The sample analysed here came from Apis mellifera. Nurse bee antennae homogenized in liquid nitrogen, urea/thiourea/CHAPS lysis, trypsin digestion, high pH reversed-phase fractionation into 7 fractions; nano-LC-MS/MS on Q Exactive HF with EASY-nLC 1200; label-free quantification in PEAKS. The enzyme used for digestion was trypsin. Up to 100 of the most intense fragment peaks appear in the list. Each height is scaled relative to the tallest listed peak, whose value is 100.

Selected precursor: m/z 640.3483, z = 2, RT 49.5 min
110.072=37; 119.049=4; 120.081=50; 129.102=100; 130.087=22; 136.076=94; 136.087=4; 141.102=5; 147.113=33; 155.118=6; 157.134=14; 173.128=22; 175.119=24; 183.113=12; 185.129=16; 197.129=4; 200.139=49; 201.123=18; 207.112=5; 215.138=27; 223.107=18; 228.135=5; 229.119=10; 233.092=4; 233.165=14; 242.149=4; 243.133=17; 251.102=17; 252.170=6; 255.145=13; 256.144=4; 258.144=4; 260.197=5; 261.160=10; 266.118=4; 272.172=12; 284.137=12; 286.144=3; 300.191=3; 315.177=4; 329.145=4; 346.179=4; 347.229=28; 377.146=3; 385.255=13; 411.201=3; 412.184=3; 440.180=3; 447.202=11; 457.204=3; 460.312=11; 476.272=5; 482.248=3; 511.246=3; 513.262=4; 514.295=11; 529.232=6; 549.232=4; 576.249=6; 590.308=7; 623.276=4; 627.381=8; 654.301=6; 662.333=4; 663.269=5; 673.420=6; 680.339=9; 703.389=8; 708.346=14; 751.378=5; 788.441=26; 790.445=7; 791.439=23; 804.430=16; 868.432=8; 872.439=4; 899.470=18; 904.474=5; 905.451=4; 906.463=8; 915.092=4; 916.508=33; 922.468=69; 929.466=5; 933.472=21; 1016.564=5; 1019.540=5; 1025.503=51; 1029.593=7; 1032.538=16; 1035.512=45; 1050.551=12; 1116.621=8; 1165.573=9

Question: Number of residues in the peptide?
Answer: The peptide is 11 residues long.

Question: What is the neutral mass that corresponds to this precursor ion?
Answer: Using (m/z − 1.00728) × 2, the mass is 1278.682 Da.

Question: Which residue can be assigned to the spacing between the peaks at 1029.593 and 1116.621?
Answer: The gap comes to 87.028. The residue that fits is serine (S), residue mass 87.032.

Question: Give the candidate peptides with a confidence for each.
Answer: YSIQDNVLSIK [0.99]

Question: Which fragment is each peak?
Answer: 129.102: y1-H2O, 136.076: Y immonium, 916.508: y8, 147.113: y1, 347.229: y3, 788.441: y7, 130.087: y1-NH3, 933.472: b8, 223.107: a2, 251.102: b2, 460.312: y4, 1116.621: y10, 1029.593: y9, 673.420: y6, 260.197: y2, 233.092: b2-H2O, 329.145: int. DNV, 346.179: b3-H2O, 457.204: int. QDNV, 300.191: int. VLS
Likely co-fragmented peptide: IEEDYLELPR (2+, m/z 638.82): 175.119: y1, 243.133: b2, 272.172: y2, 385.255: y3, 514.295: y4, 627.381: y5, 790.445: y6